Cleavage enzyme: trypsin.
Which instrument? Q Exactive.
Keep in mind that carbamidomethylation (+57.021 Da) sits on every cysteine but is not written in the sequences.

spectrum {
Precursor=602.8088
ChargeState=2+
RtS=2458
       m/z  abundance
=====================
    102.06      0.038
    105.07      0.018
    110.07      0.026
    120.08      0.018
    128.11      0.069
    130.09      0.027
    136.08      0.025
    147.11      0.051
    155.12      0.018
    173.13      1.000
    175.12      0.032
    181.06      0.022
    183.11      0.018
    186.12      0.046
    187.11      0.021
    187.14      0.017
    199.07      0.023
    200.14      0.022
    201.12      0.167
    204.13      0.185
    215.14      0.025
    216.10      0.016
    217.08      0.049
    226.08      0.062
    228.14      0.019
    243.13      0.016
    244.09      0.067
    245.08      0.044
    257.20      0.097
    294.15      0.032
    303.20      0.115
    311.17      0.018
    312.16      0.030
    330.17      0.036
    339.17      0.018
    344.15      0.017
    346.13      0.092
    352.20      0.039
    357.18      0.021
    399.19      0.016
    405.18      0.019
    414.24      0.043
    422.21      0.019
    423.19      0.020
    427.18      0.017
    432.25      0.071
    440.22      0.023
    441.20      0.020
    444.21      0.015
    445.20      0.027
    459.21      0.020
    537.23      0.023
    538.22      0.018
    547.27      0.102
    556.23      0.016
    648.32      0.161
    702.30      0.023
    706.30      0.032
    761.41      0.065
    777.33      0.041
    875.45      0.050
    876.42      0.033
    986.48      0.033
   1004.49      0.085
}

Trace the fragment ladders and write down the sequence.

A precursor at m/z 602.8088 with charge 2+ means a neutral mass of 1203.603 Da.

For the y series, read from the C-terminus and start from water plus a proton (19.018):
y1 147.11: +128.09 = K
y2 204.13: +57.02 = G
y3 303.20: +99.07 = V
y4 432.25: +129.05 = E
y5 547.27: +115.02 = D
y6 648.32: +101.05 = T
y7 761.41: +113.09 = L/I
y8 875.45: +114.04 = N
y9 1004.49: +129.04 = E
Final y -> MH+: 200.12 = possibly L/I + S, or T + V (order not shown)

b ions read from the N-terminal end; the starting point is a proton (1.007):
b2 201.12: +200.11 = possibly L/I + S, or T + V (order not shown)
b3 330.17: +129.05 = E
b4 444.21: +114.04 = N

These steps get as far as {200.11}ENLTDEVGK, leaving the gaps open. Leu and Ile weigh the same, so both are written L.

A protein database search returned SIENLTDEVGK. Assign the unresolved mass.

200.11 = SI (calculated 200.116)
The whole peptide comes to 1203.598 Da, against 1203.603 measured.

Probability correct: 0.99
Fragment annotation: 102.06 immonium E, 130.09 y1-NH3, 147.11 y1, 173.13 a2, 183.11 b2-H2O, 186.12 y2-H2O, 187.11 y2-NH3, 187.14 internal LT-CO, 199.07 internal TD-H2O, 200.14 internal NL-CO, 201.12 b2, 204.13 y2, 215.14 internal LT, 216.10 internal EN-CO, 217.08 internal TD, 226.08 internal EN-H2O, 228.14 internal NL, 243.13 internal IE, 244.09 internal EN, 245.08 internal DE, 303.20 y3, 312.16 b3-H2O, 330.17 b3, 339.17 internal IEN-H2O, 344.15 internal DEV, 346.13 internal TDE, 357.18 internal IEN, 414.24 y4-H2O, 427.18 b4-NH3, 432.25 y4, 444.21 b4, 445.20 internal TDEV, 459.21 internal LTDE, 547.27 y5, 648.32 y6, 761.41 y7, 875.45 y8, 986.48 y9-H2O, 1004.49 y9